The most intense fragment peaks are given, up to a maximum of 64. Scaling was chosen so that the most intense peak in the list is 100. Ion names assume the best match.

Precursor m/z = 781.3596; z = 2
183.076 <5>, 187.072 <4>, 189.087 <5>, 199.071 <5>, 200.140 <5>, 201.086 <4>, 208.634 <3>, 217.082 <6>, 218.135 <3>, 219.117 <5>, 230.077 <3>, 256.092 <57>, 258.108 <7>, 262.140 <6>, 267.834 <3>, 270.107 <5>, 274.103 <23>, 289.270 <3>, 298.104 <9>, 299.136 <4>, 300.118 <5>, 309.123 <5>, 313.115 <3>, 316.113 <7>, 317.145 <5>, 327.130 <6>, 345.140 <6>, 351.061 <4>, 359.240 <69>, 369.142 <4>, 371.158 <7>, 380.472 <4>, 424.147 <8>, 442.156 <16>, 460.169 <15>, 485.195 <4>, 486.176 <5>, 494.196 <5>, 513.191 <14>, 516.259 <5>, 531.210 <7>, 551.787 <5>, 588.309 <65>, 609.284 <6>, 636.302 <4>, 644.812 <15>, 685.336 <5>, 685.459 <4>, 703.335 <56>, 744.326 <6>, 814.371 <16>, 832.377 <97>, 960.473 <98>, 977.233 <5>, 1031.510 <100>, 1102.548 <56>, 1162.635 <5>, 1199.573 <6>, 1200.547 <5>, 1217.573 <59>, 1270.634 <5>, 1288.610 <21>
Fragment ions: y3 = 359.240, y5 = 588.309, y6 = 703.335, y7 = 832.377, y8 = 960.473, y9 = 1031.510, y9++ = 516.259, y10 = 1102.548, y11 = 1217.573, y11++ = 609.284, y12 = 1288.610, y12++ = 644.812, b3 = 274.103, b4 = 345.140, b5 = 460.169, y7-H2O = 814.371, y11-H2O = 1199.573, y11-NH3 = 1200.547, y12-NH3++ = 636.302, y14-NH3++ = 744.326, b3-H2O = 256.092, b4-H2O = 327.130, b5-H2O = 442.156, b6-H2O = 513.191, a4 = 317.145, internal-EA-H2O = 183.076, internal-AD = 187.072, internal-SE-CO = 189.087, internal-SE-H2O = 199.071, internal-AK = 200.140, internal-EA = 201.086, internal-SE = 217.082, internal-DN = 230.077, internal-ADA = 258.108, internal-EAD-H2O = 298.104, internal-EAD = 316.113
Likeliest peptide: GSEADAAKEDNDALR
Conf.: 99%
Alternatives: none
Modified residues: none | Chemical formula: C61H100N20O28 | Error: +2.0 ppm | Intensity explained: 88% | Cleavages seen: 9 of 14 | Neutral mass: 1560.705 Da | Order not shown by the fragments: G1-E3, N11-D12, A13-R15

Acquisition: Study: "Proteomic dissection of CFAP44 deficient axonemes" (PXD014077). Taxon: Leishmania mexicana MHOM/GT/2001/U1103. Digestion was done with trypsin. MS/MS on Q Exactive, fragmentation by HCD.